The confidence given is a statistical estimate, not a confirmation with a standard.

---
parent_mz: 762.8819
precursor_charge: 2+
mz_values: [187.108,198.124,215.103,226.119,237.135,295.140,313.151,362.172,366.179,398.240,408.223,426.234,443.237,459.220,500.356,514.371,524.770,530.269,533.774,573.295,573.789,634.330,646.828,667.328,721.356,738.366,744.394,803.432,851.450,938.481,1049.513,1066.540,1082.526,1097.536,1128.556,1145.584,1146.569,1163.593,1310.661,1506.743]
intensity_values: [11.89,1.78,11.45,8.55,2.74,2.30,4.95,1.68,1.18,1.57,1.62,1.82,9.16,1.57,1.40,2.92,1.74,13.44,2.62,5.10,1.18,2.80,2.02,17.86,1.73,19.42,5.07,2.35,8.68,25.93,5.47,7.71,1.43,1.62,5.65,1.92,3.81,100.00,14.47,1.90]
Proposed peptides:
- DVFPQSLAHSPNGR | 0.99
PTMs: none
Calculated monoisotopic mass: 1523.7481 Da
Cleavages seen: 9 of 13
Source protein: Coatomer subunit beta' (SEC27, P41811)
Order not fixed by the main ion series: D1-V2, P11-R14
Annotation: 187.108 -> a2; 198.124 -> int(PQ-CO); 215.103 -> b2; 226.119 -> int(PQ); 295.140 -> int(PQS-H2O); 313.151 -> int(PQS); 362.172 -> b3; 426.234 -> int(PQSL); 443.237 -> y4; 459.220 -> b4; 524.770 -> y10-H2O 2+; 530.269 -> y5; 533.774 -> y10 2+; 573.295 -> y11-H2O 2+; 573.789 -> y11-NH3 2+; 634.330 -> int(PQSLAH); 646.828 -> y12-H2O 2+; 667.328 -> y6; 738.366 -> y7; 851.450 -> y8; 938.481 -> y9; 1049.513 -> y10-NH3; 1066.540 -> y10; 1082.526 -> b10; 1145.584 -> y11-H2O; 1146.569 -> y11-NH3; 1163.593 -> y11; 1310.661 -> y12

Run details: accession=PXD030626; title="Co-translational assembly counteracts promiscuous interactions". The origin of the sample is Saccharomyces cerevisiae. Strep-Tactin affinity pull-down eluates reduced (TCEP), alkylated (IAA), S-trap tryptic digestion, OASIS desalting; nano-LC C18 (50 cm) 90 min gradient, data-dependent HCD on Orbitrap Fusion Lumos. Conditions of this sample: material: affinity pull-down eluate. Proteolytic enzyme: trypsin. MS instrument: Orbitrap Fusion Lumos. Note that fragments of known charge are reported as if singly charged.